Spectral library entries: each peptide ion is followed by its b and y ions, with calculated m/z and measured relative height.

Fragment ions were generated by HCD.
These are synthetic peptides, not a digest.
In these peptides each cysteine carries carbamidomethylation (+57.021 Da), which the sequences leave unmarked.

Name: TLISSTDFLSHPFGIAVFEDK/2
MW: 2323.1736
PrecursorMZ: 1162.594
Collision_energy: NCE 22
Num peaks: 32
147.11 75 y1
215.14 105 b2
262.14 226 y2
328.22 50 b3
391.18 124 y3
538.25 371 y4
637.32 146 y5
708.36 254 y6
718.36 182 b7
803.92 77 y14++
844.44 50 b16++
865.43 97 b8
878.46 119 y8
893.97 93 b17++
955.47 59 y17++
978.51 113 b9
998.99 283 y18++
1025.53 50 y9
1055.53 199 y19++
1065.55 86 b10
1089.54 104 b20++
1122.58 999 y10
1202.61 560 b11
1259.64 229 y11
1346.67 320 y12
1446.73 91 b13
1459.76 152 y13
1606.83 187 y14
1616.83 165 b15
1687.87 81 b16
1786.94 101 b17
1934.01 50 b18

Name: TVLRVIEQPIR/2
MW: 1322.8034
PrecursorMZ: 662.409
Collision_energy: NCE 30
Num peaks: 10
175.12 999 y1
201.12 459 b2
385.26 106 y3
470.31 113 b4
513.31 699 y4
642.36 257 y5
755.44 218 y6
811.50 893 b7
854.51 525 y7
1149.70 389 b10

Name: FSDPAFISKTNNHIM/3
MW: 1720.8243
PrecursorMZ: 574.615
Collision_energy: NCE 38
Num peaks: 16
150.06 988 y1
235.11 634 b2
263.14 321 y2
350.13 225 b3
400.20 333 y3
529.28 242 y9++
602.81 197 y10++
638.33 266 y11++
665.29 243 b6
686.86 280 y12++
729.33 312 y6
778.38 335 b7
857.43 235 y7
944.46 999 y8
1057.55 463 y9
1204.61 176 y10

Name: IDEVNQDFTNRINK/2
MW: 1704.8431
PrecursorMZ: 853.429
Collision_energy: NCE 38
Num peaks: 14
147.11 76 y1
229.12 999 b2
261.16 154 y2
358.16 620 b3
457.23 44 b4
530.34 51 y4
625.32 35 y10++
644.38 112 y5
745.43 195 y6
892.50 392 y7
1007.53 416 y8
1135.59 244 y9
1249.63 446 y10
1348.70 44 y11

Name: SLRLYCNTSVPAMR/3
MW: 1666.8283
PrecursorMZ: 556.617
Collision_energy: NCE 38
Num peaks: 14
175.12 999 y1
201.12 315 b2
237.63 222 y4++
357.22 66 b3
377.20 164 y3
397.20 247 b6++
470.31 61 b4
474.25 997 y4
573.32 202 y5
633.37 167 b5
660.35 406 y6
761.40 107 y7
793.40 195 b6
907.45 118 b7

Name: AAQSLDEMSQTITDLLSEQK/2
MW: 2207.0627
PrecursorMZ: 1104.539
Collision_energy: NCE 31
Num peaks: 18
143.08 87 b2
147.11 329 y1
271.14 357 b3
275.17 245 y2
358.17 306 b4
491.25 999 y4
604.33 571 y5
717.41 420 y6
832.44 310 y7
846.37 211 b8
933.49 943 y8
1046.57 447 y9
1147.62 530 y10
1275.68 317 y11
1362.71 661 y12
1493.75 590 y13
1622.79 261 y14
1737.82 406 y15

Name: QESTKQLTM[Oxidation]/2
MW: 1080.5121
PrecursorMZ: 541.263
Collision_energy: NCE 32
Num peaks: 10
166.05 999 y1
258.11 100 b2
267.10 644 y2
380.18 61 y3
508.24 65 y4
574.28 45 b5
636.34 159 y5
737.39 94 y6
824.42 292 y7
953.46 60 y8

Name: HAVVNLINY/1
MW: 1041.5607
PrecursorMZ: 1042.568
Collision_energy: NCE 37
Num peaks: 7
209.10 999 b2
296.12 10 y2
308.17 532 b3
407.24 199 b4
521.28 234 b5
634.37 162 b6
747.45 15 b7

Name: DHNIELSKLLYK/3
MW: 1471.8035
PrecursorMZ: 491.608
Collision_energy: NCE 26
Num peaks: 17
147.11 999 y1
253.09 945 b2
310.18 247 y2
367.14 337 b3
376.24 375 y6++
423.26 113 y3
432.78 377 y7++
480.22 410 b4
536.34 479 y4
582.32 115 b10++
609.26 809 b5
610.87 803 y10++
664.44 266 y5
722.35 415 b6
751.47 722 y6
809.38 112 b7
864.56 144 y7

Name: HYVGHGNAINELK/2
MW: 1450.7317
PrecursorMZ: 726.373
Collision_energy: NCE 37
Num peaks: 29
147.11 282 y1
260.20 296 y2
301.13 999 b2
326.15 42 b6++
383.17 435 b7++
389.24 43 y3
400.20 102 b3
418.69 643 b8++
457.22 100 b4
475.24 101 b9++
498.27 25 y9++
503.28 229 y4
526.78 48 y10++
532.26 249 b10++
594.28 100 b5
596.78 125 b11++
616.37 81 y5
687.40 58 y6
765.34 87 b7
801.45 30 y7
836.38 179 b8
858.47 201 y8
949.46 121 b9
995.53 93 y9
1052.55 182 y10
1063.51 106 b10
1151.62 221 y11
1192.55 89 b11
1314.68 49 y12

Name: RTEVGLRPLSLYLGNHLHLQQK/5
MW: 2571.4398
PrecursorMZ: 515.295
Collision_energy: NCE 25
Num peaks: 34
147.11 19 y1
258.66 6 y4++
272.15 2 b5++
275.17 16 y2
358.86 13 y9+++
370.55 11 b10+++
383.73 4 y6++
387.20 42 b3
396.56 133 y10+++
403.23 15 y3
406.74 14 b7++
450.91 147 y11+++
452.26 36 y7++
455.27 5 b8++
462.60 8 b12+++
486.27 8 b4
488.61 21 y12+++
509.28 60 y8++
511.81 84 b9++
537.79 739 y9++
543.29 7 b5
555.32 514 b10++
557.32 4 b15+++
594.34 736 y10++
611.87 999 b11++
639.70 4 y16+++
653.37 33 y5
675.87 317 y11++
686.38 11 b18+++
693.40 422 b12++
696.40 39 y18+++
732.41 19 y12++
749.94 8 b13++
766.46 15 y6

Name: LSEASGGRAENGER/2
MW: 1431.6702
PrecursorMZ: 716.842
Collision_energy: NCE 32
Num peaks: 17
175.12 708 y1
201.12 128 b2
330.17 112 b3
361.18 106 y3
401.20 35 b4
473.23 79 y9++
475.23 479 y4
552.26 999 y11++
604.27 81 y5
616.78 116 y12++
660.30 124 y13++
675.31 217 y6
758.38 126 b8
829.42 31 b9
958.46 377 b10
1072.50 31 b11
1258.57 576 b13

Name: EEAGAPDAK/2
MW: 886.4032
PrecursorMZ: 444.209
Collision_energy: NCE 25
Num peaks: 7
218.15 127 y2
259.09 124 b2
315.17 160 y7++
430.23 999 y4
501.27 100 y5
558.29 588 y6
629.33 518 y7

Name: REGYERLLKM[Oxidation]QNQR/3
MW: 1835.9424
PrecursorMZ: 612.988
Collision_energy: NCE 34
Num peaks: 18
175.12 999 y1
286.15 166 b2
303.18 133 y2
396.19 619 b6++
417.22 150 y3
452.74 68 b7++
506.24 168 b4
509.28 261 b8++
545.28 281 y4
573.32 262 b9++
601.84 160 y9++
635.28 258 b5
692.31 96 y5
767.89 122 b12++
776.41 224 y12++
820.41 138 y6
831.92 143 b13++
840.93 340 y13++